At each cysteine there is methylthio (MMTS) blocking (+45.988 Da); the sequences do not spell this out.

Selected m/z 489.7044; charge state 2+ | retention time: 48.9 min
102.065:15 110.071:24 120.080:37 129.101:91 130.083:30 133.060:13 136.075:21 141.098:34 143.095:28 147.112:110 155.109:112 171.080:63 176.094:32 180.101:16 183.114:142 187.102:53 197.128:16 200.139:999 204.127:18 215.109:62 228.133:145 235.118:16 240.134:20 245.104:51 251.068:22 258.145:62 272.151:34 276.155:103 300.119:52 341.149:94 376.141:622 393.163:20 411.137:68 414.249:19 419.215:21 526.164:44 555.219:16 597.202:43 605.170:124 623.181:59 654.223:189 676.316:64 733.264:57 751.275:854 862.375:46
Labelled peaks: 147.11 y1 +K, 411.14 y3 +CD, 526.16 y4 +D, 597.20 y5 +A, 654.22 y6 +G, 751.28 y7 +P, 376.14 y7++, 228.13 b2 +NL, 129.10 y1-H2O, 733.26 y7-H2O, 200.14 a2, 605.17 int(PGADCD)
Call: NLPGADCDK
P(correct): 0.99
Competing matches: nothing close
Mods: only the fixed ones
Calculated mass: 977.3947 Da
Cleavages seen: 6 of 8
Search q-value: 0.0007
Measured neutral mass: 977.394 Da
Termini: one end was not made by the enzyme

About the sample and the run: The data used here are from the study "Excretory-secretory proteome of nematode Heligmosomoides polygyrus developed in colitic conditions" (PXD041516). The sample material stems from Heligmosomoides polygyrus bakeri. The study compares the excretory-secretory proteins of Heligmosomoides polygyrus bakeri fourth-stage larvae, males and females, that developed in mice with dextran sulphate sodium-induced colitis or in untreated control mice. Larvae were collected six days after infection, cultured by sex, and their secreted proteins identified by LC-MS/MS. Sample details: material: excretory-secretory products; time: L4 stage (6 days post infection). The protease used was trypsin. Analysis was carried out on LTQ Orbitrap Elite.